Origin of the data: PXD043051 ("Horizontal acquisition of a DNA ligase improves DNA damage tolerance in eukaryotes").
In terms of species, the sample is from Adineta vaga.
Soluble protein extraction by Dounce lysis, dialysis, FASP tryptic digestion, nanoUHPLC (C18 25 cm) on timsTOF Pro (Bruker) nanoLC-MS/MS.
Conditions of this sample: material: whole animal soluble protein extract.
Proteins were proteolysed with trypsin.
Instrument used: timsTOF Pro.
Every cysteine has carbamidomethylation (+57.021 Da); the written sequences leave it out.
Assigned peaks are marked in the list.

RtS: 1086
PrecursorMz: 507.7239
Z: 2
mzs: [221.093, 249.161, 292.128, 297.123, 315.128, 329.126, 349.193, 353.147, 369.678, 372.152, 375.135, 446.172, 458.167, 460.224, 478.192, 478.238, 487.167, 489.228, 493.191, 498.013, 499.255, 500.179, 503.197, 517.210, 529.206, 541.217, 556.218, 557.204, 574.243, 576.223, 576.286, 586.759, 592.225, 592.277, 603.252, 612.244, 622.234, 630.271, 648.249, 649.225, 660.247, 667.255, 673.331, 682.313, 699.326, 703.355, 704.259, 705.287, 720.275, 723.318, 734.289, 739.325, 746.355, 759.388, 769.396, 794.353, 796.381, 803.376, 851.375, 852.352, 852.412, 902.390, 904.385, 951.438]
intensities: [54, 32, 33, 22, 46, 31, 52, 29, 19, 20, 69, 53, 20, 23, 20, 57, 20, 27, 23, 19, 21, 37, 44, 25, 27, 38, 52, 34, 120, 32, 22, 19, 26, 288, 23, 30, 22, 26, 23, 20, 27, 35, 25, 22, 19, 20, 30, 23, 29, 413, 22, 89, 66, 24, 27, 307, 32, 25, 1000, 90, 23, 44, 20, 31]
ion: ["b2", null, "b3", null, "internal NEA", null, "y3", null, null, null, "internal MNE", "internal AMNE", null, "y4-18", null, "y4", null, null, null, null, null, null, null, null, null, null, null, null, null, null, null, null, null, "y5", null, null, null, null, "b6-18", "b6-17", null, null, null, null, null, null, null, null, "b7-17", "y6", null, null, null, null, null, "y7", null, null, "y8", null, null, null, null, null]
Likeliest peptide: YGAMNEAMK, very strong
PTMs: none | Molecular formula: C42H67N11O14S2 | Calculated mass: 1013.4310 Da | Matched intensity: 61% | Precursor neutral mass: 1013.433 Da